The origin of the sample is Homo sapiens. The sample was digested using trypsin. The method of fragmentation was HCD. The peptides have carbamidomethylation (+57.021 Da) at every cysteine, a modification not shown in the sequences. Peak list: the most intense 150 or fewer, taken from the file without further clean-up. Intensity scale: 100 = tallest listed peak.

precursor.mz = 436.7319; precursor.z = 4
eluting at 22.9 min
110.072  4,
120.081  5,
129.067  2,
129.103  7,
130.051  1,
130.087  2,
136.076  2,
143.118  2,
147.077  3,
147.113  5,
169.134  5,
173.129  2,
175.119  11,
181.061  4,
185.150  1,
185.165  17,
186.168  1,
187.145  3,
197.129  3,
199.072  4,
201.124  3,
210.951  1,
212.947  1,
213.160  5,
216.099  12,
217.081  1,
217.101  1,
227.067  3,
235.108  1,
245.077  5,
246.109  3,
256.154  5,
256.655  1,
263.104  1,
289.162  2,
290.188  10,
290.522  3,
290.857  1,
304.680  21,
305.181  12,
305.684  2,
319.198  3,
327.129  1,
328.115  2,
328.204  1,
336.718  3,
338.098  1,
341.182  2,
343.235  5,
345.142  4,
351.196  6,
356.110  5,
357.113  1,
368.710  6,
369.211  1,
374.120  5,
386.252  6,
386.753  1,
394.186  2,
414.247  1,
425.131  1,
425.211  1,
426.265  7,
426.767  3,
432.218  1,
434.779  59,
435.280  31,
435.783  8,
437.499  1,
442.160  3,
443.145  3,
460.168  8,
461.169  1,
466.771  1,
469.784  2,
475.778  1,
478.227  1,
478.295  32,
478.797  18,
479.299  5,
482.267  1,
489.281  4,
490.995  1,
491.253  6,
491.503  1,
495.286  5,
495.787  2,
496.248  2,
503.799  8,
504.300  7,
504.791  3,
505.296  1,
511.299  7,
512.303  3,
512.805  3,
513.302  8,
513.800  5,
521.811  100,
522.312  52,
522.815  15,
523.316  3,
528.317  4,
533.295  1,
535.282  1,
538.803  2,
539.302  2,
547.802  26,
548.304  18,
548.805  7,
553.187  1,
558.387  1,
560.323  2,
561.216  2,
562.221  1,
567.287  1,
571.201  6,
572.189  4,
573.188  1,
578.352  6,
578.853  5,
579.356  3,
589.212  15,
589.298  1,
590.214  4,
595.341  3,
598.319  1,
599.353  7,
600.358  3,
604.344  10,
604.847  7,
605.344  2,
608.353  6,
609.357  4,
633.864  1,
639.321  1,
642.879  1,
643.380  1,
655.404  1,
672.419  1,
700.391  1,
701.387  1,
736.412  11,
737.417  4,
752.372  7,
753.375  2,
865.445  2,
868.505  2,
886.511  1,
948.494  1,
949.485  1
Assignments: 521.81 y(9)^2, 434.78 y(7)^2, 522.31 y(9)^2 13C, 478.30 y(8)^2, 435.28 y(7)^2 13C, 478.80 y(8)^2 13C, 589.21 b(5), 522.82 y(9)^2 13C2, 216.10 b(2), 175.12 y(1), 290.19 y(7)^3, 513.30 y(9)-NH3^2, 435.78 y(7)^2 13C2, 460.17 b(4), 426.27 y(7)-NH3^2, 578.35 y(10)^2, 386.25 y(6)^2, 571.20 b(5)-H2O, 578.85 y(10)^2 13C, 479.30 y(8)^2 13C2, 245.08 int ED, 374.12 int EDE, 513.80 y(9)-NH3^2 13C, 356.11 int EDE-H2O, 169.13 int PV-CO, 345.14 b(3), 572.19 b(5)-NH3, 590.21 b(5) 13C, 199.07 b(2)-NH3, 197.13 int PV, 290.52 y(7)^3 13C, 523.32 y(9)^2 13C3, 336.72 y(5)^2, 227.07 int ED-H2O, 426.77 y(7)-NH3^2 13C, 319.20 y(8)^3, 442.16 b(4)-H2O, 443.15 b(4)-NH3, 579.36 y(10)^2 13C2, 201.12 int IS, 328.12 b(3)-NH3, 561.22 a(5), 469.78 y(8)-NH3^2, 173.13 int IS-CO, 290.86 y(7)^3 13C2, 643.38 y(11)^2 13C, 655.40 y(5)-NH3, 642.88 y(11)^2, 327.13 b(3)-H2O, 461.17 b(4) 13C, 633.86 y(11)-H2O^2, 386.75 y(6)^2 13C, 573.19 b(5)-NH3 13C, 328.20 y(5)-NH3^2, 357.11 int EDE-H2O 13C, 700.39 y(12)^2, 558.39 y(4), 217.08 int ED-CO, 562.22 a(5) 13C, 217.10 b(2) 13C
Likeliest peptide: SQEDEISSPVNKVRR
Probability correct: 99%
Next best: nothing close
Modifications: none
Calculated monoisotopic mass: 1742.8911 Da
Mass error: +4.2 ppm
Matched intensity: 60%
Bond coverage: 11 of 14
Source protein: Telomere-associated protein RIF1 (RIF1, Q5UIP0)
Residues: 2189-2203
Protein's organism: Homo sapiens
Precursor neutral mass: 1742.898 Da
Residues the ladder does not order: S1-Q2, K12-R14